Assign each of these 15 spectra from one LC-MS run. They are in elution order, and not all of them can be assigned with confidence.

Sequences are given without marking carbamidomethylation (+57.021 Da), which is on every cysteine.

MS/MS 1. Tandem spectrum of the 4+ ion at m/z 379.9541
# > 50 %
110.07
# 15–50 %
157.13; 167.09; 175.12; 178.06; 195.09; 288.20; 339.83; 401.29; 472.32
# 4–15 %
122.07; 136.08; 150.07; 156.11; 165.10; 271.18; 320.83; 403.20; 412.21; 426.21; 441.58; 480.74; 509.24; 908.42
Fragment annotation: y(1) 175.12 | y(2) 288.20 | y(3) 401.29 | y(4) 472.32 | y(11)+++ 441.58 | b(2) 195.09 | b(8) 908.42 | y(2)-NH3 271.18 | a(2) 167.09 | H immonium 110.07
Match: GHEEVREAHAILR
Probability: 99%
Modified residues: none
Calculated monoisotopic mass: 1515.7906 Da
Backbone bonds with an ion: 6 of 12
Order taken from the database: G1-H2, E3-A8

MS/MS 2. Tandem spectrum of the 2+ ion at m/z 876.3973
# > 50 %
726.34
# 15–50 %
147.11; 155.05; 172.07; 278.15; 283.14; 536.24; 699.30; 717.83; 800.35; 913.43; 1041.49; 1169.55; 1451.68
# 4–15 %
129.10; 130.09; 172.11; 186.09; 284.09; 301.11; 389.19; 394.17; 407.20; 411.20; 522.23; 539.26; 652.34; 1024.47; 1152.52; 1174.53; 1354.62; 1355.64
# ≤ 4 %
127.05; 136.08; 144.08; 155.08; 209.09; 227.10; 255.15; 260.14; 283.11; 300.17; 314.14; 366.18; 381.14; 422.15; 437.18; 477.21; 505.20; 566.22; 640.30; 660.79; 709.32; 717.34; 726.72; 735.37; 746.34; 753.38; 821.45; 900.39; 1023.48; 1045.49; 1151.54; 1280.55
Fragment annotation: y(1) 147.11 | y(2) 278.15 | y(3) 407.20 | y(4) 536.24 | y(5) 699.30 | y(6) 800.35 | y(7) 913.43 | y(8) 1041.49 | y(9) 1169.55 | y(11) 1354.62 | y(12) 1451.68 | y(12)++ 726.34 | b(2) 172.07 | b(3) 301.11 | y(1)-H2O 129.10 | y(1)-NH3 130.09 | y(2)-H2O 260.14 | y(3)-H2O 389.19 | y(8)-H2O 1023.48 | y(8)-NH3 1024.47 | y(9)-H2O 1151.54 | y(9)-NH3 1152.52 | y(10)-H2O++ 640.30 | y(12)-H2O++ 717.34 | y(12)-NH3++ 717.83 | b(2)-NH3 155.05 | b(3)-NH3 284.09 | b(4)-NH3 381.14 | b(5)-H2O 437.18 | b(6)-NH3 566.22 | a(2) 144.08 | PG internal 155.08 | GQ internal 186.09 | EP-H2O internal 209.09 | EP internal 227.10 | PGQ internal 283.14 | GQQ internal 314.14 | PGQQ internal 411.20 | YEE internal 422.15 | PGQQQ internal 539.26 | PGQQQL internal 652.34 | Y immonium 136.08
Match: GNEPGQQQLTYEEMK
Probability: 99%
Modified residues: none
Calculated monoisotopic mass: 1750.7832 Da
Backbone bonds with an ion: 12 of 14
Order taken from the database: G1-N2, G5-Q6

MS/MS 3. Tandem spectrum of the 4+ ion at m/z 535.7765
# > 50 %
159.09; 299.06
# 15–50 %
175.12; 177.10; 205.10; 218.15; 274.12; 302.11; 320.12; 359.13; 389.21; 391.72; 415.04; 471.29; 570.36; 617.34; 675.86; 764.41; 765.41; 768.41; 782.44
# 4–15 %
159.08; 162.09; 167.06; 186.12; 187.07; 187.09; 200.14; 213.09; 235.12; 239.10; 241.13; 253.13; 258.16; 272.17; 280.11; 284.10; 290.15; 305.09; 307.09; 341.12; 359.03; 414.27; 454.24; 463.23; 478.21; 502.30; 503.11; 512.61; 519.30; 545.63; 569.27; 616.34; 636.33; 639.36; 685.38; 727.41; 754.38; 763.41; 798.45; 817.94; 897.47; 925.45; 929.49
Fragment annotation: y(2) 218.15 | y(4) 414.27 | y(5) 471.29 | y(6) 570.36 | y(7) 685.38 | y(8) 782.44 | y(8)++ 391.72 | y(9) 897.47 | y(14)++ 675.86 | y(16)++ 768.41 | y(16)+++ 512.61 | y(17)++ 817.94 | y(17)+++ 545.63 | b(2) 205.10 | b(3) 320.12 | y(2)-H2O 200.14 | y(8)-NH3 765.41 | b(2)-H2O 187.09 | b(3)-H2O 302.11 | a(2) 177.10 | GDW internal 359.13 | W immonium 159.09
Match: FGDWVGKGPNGKDPDVGPVAK
Probability: 99%
Modified residues: none
Calculated monoisotopic mass: 2139.0749 Da
Backbone bonds with an ion: 12 of 20
Order taken from the database: F1-G2, G6-K7, G8-K12, P18-V19, A20-K21
Probably mixed in: SGCFNLVDR, charge 2, m/z 534.25; its peaks: y(1) 175.12 | y(2) 290.15 | b(3) 305.09 | y(3) 389.21 | y(4) 502.30 | y(5) 616.34 | y(6) 763.41

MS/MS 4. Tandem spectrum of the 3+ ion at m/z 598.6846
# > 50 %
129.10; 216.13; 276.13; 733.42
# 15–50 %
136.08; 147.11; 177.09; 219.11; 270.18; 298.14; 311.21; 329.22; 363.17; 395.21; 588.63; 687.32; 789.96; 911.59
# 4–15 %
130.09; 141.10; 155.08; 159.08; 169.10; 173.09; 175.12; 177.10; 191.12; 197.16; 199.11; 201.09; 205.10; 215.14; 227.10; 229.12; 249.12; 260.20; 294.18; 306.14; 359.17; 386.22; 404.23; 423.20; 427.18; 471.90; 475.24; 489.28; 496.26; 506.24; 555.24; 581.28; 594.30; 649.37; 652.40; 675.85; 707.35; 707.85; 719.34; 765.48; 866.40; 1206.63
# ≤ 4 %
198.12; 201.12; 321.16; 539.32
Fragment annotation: y(1) 147.11 | y(2) 260.20 | y(8) 911.59 | y(11)++ 649.37 | y(13)++ 733.42 | y(13)+++ 489.28 | y(14)++ 789.96 | b(2) 216.13 | b(3) 329.22 | y(1)-H2O 129.10 | y(1)-NH3 130.09 | b(2)-H2O 198.12 | b(2)-NH3 199.11 | b(3)-H2O 311.21 | PAE internal 298.14 | PAEE internal 427.18 | PKIAE internal 539.32 | PAEEQ internal 555.24 | PKIAEL internal 652.40
Match: SKLPAEEQPKIAELIK
Probability: 90%
Modified residues: none
Calculated monoisotopic mass: 1793.0299 Da
Backbone bonds with an ion: 6 of 15
Order taken from the database: S1-K2, P4-A5, E6-Q8, P9-L14

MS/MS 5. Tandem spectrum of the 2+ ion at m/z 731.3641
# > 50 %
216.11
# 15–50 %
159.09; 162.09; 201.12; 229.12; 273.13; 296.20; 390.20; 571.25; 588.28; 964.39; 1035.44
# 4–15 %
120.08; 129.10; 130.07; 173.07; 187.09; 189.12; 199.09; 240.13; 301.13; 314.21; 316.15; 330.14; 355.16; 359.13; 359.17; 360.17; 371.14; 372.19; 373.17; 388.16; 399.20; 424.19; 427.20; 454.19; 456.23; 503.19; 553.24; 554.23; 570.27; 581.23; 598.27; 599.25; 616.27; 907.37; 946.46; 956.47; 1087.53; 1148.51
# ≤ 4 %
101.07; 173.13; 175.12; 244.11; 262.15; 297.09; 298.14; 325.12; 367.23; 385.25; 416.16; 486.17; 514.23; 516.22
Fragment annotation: y(1) 175.12 | y(2) 262.15 | y(7) 907.37 | y(7)++ 454.19 | y(8) 964.39 | y(9) 1035.44 | y(10) 1148.51 | b(2) 201.12 | b(3) 314.21 | b(3)-H2O 296.20 | a(2) 173.13 | Q immonium 101.07
Match: LSIIAGPCQMESR
Probability: 99%
Modified residues: only the fixed ones
Calculated monoisotopic mass: 1460.7116 Da
Backbone bonds with an ion: 7 of 12
Order taken from the database: L1-S2, P7-E11

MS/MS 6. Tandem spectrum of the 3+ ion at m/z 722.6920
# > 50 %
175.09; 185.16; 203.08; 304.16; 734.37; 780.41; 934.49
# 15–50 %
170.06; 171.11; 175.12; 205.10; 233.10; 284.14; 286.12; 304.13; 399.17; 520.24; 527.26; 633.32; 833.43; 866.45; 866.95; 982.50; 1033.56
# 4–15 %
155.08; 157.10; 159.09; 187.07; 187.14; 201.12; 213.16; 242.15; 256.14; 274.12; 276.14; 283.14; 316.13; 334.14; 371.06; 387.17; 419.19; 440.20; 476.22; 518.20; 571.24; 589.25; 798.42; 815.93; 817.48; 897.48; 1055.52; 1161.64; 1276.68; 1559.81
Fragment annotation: y(1) 175.12 | y(2) 304.16 | y(3) 419.19 | y(4) 520.24 | y(5) 633.32 | y(6) 734.37 | y(7) 833.43 | y(8) 934.49 | y(9) 1033.56 | y(10) 1161.64 | y(11) 1276.68 | y(13) 1559.81 | y(13)++ 780.41 | y(14)++ 815.93 | y(15)++ 866.45 | y(17)++ 982.50 | b(2) 203.08 | b(3) 304.13 | b(3)-H2O 286.12 | b(5)-H2O 518.20 | b(6)-H2O 589.25 | a(2) 175.09 | a(3) 276.14 | VT internal 201.12 | TM-CO internal 205.10 | TM internal 233.10 | PW-CO internal 256.14 | PW internal 284.14 | TMT-H2O internal 316.13 | TMT internal 334.14 | PWD internal 399.17 | PWDK internal 527.26 | W immonium 159.09 | y(15)++ isotope 866.95
Match: MATMTAPWDKVTVTLTDER
Probability: 99%
Modified residues: none
Calculated monoisotopic mass: 2165.0497 Da
Backbone bonds with an ion: 16 of 18
Order taken from the database: M1-A2, P7-W8

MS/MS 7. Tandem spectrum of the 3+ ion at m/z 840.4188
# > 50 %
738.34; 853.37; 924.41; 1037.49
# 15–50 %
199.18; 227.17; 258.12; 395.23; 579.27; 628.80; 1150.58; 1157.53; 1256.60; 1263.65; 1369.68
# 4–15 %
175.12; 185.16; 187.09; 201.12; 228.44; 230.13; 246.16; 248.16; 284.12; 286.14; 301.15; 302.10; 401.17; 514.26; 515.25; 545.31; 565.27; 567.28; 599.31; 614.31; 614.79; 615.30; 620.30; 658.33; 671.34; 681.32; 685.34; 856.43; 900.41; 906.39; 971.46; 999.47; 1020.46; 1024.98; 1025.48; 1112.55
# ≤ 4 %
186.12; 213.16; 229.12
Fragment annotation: y(2) 248.16 | y(3) 395.23 | y(5) 567.28 | y(6) 681.32 | y(7) 738.34 | y(8) 853.37 | y(9) 924.41 | y(10) 1037.49 | y(11) 1150.58 | b(2) 258.12 | b(8) 856.43 | b(9) 971.46 | b(11) 1157.53 | b(11)++ 579.27 | b(12) 1256.60 | b(12)++ 628.80 | b(13) 1369.68 | b(13)++ 685.34 | y(9)-H2O 906.39 | y(10)-NH3 1020.46 | a(2) 230.13 | VL-CO internal 185.16 | GK internal 186.12 | LL-CO internal 199.18 | ID-CO internal 201.12 | VL internal 213.16 | LL internal 227.17 | ID internal 229.12 | GID internal 286.14 | GKD internal 301.15 | DGE internal 302.10 | DGEV internal 401.17
Match: AWGKDQGIDGEVLLIADGNGDFTK
Probability: 99%
Modified residues: none
Calculated monoisotopic mass: 2518.2340 Da
Backbone bonds with an ion: 14 of 23
Order taken from the database: A1-W2, G3-I8, G10-E11, G20-D21, T23-K24

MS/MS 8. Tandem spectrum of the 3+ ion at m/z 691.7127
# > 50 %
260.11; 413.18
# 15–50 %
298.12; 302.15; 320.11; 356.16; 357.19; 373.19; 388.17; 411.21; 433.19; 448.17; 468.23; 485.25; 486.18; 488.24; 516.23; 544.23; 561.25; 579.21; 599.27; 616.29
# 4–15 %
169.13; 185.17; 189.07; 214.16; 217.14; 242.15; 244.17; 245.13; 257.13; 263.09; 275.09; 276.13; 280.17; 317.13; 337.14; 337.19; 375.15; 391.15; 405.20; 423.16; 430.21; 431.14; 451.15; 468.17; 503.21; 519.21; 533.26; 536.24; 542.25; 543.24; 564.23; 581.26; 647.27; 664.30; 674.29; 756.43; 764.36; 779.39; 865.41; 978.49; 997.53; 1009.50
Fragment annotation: y(2) 244.17 | y(7) 779.39 | b(8) 756.43 | b(11) 997.53
Match: KGDVATALPSGLALASTFEPK
Probability: 60%

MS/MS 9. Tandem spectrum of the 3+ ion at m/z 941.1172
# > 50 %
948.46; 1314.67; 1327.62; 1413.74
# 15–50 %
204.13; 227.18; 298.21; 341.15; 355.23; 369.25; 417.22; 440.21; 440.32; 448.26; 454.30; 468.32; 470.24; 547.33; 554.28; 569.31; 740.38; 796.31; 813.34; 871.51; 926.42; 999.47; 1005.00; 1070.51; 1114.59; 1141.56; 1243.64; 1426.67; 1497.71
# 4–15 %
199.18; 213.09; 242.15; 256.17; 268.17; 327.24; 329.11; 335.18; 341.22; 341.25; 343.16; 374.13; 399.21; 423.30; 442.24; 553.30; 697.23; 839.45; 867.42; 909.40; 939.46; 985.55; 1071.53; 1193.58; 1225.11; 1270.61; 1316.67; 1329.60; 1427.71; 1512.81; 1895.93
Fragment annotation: y(4) 417.22 | y(5) 554.28 | y(7) 740.38 | y(8) 839.45 | y(9) 999.47 | y(10) 1070.51 | y(11) 1141.56 | y(12) 1270.61 | y(13) 1327.62 | y(14) 1426.67 | y(15) 1497.71 | y(19) 1895.93 | y(19)++ 948.46 | y(20)++ 1005.00 | b(4) 374.13 | b(8) 813.34 | b(9) 926.42 | b(12) 1193.58 | y(19)-H2O++ 939.46 | b(7)-NH3 697.23 | b(8)-NH3 796.31 | b(9)-NH3 909.40 | PD internal 213.09 | IPG internal 268.17 | PDQ internal 341.15 | QVI internal 341.22 | DQV internal 343.16 | PGLM internal 399.21 | PDQV internal 440.21 | PGLMA internal 470.24 | PDQVI internal 553.30 | PGLMAV internal 569.31
Match: SGDNPDQVIPGLMAVGEAACVSVHGANR
Probability: 99%
Modified residues: only the fixed ones
Calculated monoisotopic mass: 2820.3283 Da
Backbone bonds with an ion: 15 of 27
Order taken from the database: S1-N4, P5-V8, P10-L12, S22-V23, G25-R28
Probably mixed in: LLAAVVAEENPNLVLMGK, charge 2, m/z 941.03; its peaks: y(2) 204.13 | b(2) 227.18 | b(3) 298.21 | y(3) 335.18 | b(4) 369.25 | y(4) 448.26 | b(5) 468.32 | y(5) 547.33 | y(9) 985.55 | y(10) 1114.59 | y(11) 1243.64 | y(12) 1314.67 | y(13) 1413.74 | y(14) 1512.81

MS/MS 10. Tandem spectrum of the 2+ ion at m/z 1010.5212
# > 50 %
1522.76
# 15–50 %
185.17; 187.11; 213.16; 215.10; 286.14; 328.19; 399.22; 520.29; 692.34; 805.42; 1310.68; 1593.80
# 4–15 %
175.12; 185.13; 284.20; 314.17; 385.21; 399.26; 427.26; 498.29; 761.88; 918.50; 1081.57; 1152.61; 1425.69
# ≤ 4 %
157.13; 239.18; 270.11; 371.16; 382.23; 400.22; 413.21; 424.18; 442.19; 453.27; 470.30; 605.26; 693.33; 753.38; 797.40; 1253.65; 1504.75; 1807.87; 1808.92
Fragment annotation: y(1) 175.12 | y(4) 520.29 | y(6) 692.34 | y(7) 805.42 | y(8) 918.50 | y(9) 1081.57 | y(10) 1152.61 | y(11) 1253.65 | y(12) 1310.68 | y(13) 1425.69 | y(14) 1522.76 | y(14)++ 761.88 | y(15) 1593.80 | y(15)++ 797.40 | y(17) 1807.87 | b(2) 213.16 | b(3) 328.19 | b(4) 427.26 | b(5) 498.29 | y(14)-H2O 1504.75 | a(2) 185.17 | a(4) 399.26 | a(5) 470.30 | VD-CO internal 187.11 | VD internal 215.10 | PDG internal 270.11 | ILG internal 284.20 | DVA internal 286.14 | VDV internal 314.17 | PDGT internal 371.16 | VDVA internal 385.21 | PDGTA internal 442.19 | PDGTAY internal 605.26
Match: LVDVAPDGTAYILGDTIMR
Probability: 99%
Modified residues: none
Calculated monoisotopic mass: 2019.0347 Da
Backbone bonds with an ion: 14 of 18
Order taken from the database: L1-V2, G14-D15, T16-M18

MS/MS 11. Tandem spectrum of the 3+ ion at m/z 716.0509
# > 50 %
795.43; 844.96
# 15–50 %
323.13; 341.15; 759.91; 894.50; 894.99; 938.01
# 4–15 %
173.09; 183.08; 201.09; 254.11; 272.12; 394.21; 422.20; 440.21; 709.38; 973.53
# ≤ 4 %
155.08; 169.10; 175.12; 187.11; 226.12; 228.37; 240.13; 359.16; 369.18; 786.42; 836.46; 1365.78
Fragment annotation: y(1) 175.12 | y(12)++ 709.38 | y(13)++ 759.91 | y(14)++ 795.43 | y(15)++ 844.96 | y(16)++ 894.50 | y(17)++ 938.01 | y(18)++ 973.53 | b(2) 201.09 | b(3) 272.12 | b(4) 359.16 | y(14)-H2O++ 786.42 | y(15)-NH3++ 836.46 | b(2)-H2O 183.08 | b(3)-H2O 254.11 | b(4)-H2O 341.15 | b(5)-H2O 440.21 | a(2) 173.09 | SV-H2O internal 169.10 | SV internal 187.11
Match: EAASVVATTLEEIRVEVSSR
Probability: 90%
Modified residues: none
Calculated monoisotopic mass: 2145.1277 Da
Backbone bonds with an ion: 8 of 19
Order taken from the database: E1-A2, T9-S19

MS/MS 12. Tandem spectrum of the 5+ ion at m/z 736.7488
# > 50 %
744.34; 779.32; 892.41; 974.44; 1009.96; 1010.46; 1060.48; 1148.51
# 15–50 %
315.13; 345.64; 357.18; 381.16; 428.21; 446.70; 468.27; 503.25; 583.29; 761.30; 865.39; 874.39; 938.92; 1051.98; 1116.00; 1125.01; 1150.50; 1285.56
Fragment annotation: y(4) 468.27 | y(5) 583.29 | y(10) 1148.51 | y(11) 1285.56 | y(13)++ 744.34 | y(15)++ 865.39 | y(16)++ 938.92 | y(17)++ 974.44 | y(18)++ 1009.96 | y(19)++ 1060.48 | b(7) 779.32 | b(8) 892.41 | y(19)-NH3++ 1051.98 | y(20)-NH3++ 1116.00 | b(7)-H2O 761.30 | b(8)-H2O 874.39 | AGDA internal 315.13 | LAGD internal 357.18 | DALQ internal 428.21 | y(18)++ isotope 1010.46
Match: QYDEATAILAGDALQTAAFEIMAHPDTHDDGHVR
Probability: 90%
Modified residues: none
Calculated monoisotopic mass: 3678.7009 Da
Backbone bonds with an ion: 12 of 33
Order taken from the database: Q1-A7, L9-Q15, E20-I21, M22-A23, P25-D29, G31-R34

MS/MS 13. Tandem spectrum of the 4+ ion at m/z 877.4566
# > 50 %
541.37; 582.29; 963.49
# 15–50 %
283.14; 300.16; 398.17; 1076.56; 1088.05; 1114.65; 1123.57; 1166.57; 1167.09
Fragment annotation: y(5) 541.37 | y(10) 1114.65 | b(3) 300.16 | b(6) 582.29 | b(10) 963.49 | PNA internal 283.14 | DPNA internal 398.17
Match: ALDPNAPNIGIVSAYNDMLSAHQPLEAYPALIK
Probability: 60%

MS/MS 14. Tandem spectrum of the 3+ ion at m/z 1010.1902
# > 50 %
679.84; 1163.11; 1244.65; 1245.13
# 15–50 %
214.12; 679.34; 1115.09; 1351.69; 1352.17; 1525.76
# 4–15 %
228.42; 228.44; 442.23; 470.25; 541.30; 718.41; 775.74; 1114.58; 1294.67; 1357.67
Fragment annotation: y(6) 718.41 | y(20)++ 1114.58 | y(21)++ 1163.11 | y(22)++ 1244.65 | y(24)++ 1351.69 | b(3) 214.12 | b(5) 442.23 | b(6) 541.30 | y(20)++ isotope 1115.09
Match: GGVIDVYPPAAEEPVRLDLFGDTLESIR
Probability: 90%
Modified residues: none
Calculated monoisotopic mass: 3027.5553 Da
Backbone bonds with an ion: 7 of 27
Order taken from the database: G1-V3, P9-D22, T23-R28

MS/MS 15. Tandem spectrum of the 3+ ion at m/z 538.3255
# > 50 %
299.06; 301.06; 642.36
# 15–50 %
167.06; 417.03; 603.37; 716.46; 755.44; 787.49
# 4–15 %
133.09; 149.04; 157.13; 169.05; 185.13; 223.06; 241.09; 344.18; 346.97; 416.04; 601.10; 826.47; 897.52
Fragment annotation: y(5) 603.37 | y(6) 716.46 | y(7) 787.49 | b(6) 642.36 | b(7) 755.44 | b(8) 826.47 | b(9) 897.52 | LA-CO internal 157.13 | LA internal 185.13 | LTE internal 344.18
Match: RLGLSDLAALTELLK
Probability: 90%
Modified residues: none
Calculated monoisotopic mass: 1611.9560 Da
Backbone bonds with an ion: 5 of 14
Order taken from the database: R1-D6, T11-K15

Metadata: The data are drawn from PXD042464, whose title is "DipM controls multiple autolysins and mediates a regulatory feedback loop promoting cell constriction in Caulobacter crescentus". Sample: Caulobacter vibrioides. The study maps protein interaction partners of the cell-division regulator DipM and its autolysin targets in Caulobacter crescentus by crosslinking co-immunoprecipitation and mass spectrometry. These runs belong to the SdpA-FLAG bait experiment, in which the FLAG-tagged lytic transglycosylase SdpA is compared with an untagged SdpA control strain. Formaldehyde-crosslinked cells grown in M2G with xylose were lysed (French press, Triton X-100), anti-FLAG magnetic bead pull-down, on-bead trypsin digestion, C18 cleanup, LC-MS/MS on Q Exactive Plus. Sample conditions: strain: NA1000 derivative; material: cells; extract: anti-FLAG co-immunoprecipitation after formaldehyde crosslinking. The proteins were cleaved with trypsin. MS/MS on Q Exactive Plus, fragmentation by HCD.